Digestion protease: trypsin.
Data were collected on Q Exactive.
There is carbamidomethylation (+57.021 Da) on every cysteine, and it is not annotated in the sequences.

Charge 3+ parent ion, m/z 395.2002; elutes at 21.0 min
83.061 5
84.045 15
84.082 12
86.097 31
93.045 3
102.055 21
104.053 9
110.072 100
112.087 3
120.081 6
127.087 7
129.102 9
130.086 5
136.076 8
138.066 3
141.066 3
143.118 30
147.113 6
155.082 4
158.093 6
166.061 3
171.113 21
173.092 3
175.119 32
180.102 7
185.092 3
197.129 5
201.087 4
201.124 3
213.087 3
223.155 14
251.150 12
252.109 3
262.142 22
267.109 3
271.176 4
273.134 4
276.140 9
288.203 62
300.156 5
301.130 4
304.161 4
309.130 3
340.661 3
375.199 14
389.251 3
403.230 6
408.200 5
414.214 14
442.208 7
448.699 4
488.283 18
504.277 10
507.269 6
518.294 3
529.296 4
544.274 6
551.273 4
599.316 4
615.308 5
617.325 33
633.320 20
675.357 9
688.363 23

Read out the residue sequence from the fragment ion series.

The precursor ion (m/z 395.2002, charge 3+) has a neutral mass of 1182.579 Da.

Reading the y ions from the C-terminus, with water plus a proton (19.018) as the start:
y1 175.119: +156.101 = R
y2 288.203: +113.084 = L/I
y3 403.230: +115.027 = D
y4 504.277: +101.047 = T
y5 633.320: +129.043 = E
Between the last y ion and the whole peptide (MH+): 550.27 = an unread stretch

Here is the b series, read from the N-terminus and starting from a proton (1.007):
b2 251.150: +250.143 = a gap consistent with H + L/I
b3 414.214: +163.064 = Y
b4 551.273: +137.059 = H

That gives <250.143>YHETDLR; these steps do not settle the rest. Mass does not tell L from I, so L stands for either.

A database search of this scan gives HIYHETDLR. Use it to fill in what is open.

250.143: HI, 250.143 by calculation
Whole peptide: calculated 1182.578 Da, measured 1182.579.

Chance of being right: 99%
Fragment ions:
84.045 → immonium E-H2O
86.097 → immonium L/I
102.055 → immonium E
110.072 → immonium H
112.087 → immonium R-NH3
136.076 → immonium Y
158.093 → y1-NH3
175.119 → y1
223.155 → a2
251.150 → b2
267.109 → internal HE
271.176 → y2-NH3
273.134 → internal YH-CO
276.140 → b4²⁺
288.203 → y2
301.130 → internal YH
340.661 → b5²⁺
403.230 → y3
414.214 → b3
448.699 → b7²⁺
504.277 → y4
551.273 → b4
615.308 → y5-H2O
633.320 → y5
Apparently also in the isolation window: NHGVVMPDANK (3+), giving y1 147.113, b2 252.109, b3 309.130, b4 408.200, b5 507.269, y5 544.274